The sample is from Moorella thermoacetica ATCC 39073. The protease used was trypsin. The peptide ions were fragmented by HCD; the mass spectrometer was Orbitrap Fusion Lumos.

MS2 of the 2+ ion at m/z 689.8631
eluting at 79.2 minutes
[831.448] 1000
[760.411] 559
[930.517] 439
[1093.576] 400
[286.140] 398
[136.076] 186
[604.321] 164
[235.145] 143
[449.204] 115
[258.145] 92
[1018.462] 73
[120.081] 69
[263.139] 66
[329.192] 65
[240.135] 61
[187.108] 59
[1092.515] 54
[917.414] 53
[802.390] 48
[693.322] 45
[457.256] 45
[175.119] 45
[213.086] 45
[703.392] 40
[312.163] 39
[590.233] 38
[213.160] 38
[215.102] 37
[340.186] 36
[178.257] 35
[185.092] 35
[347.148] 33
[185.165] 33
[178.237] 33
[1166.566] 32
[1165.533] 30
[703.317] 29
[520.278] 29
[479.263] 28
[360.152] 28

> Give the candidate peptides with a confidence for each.
DGIYVAGVFQGPR - 0.99

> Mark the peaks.
y8 831.448
y7 760.411
y9 930.517
y10 1093.576
b3 286.140
immonium Y 136.076
y5 604.321
int YV-CO 235.145
b4 449.204
a3 258.145
immonium F 120.081
int YV 263.139
y3 329.192
y4 457.256
y1 175.119
y6 703.392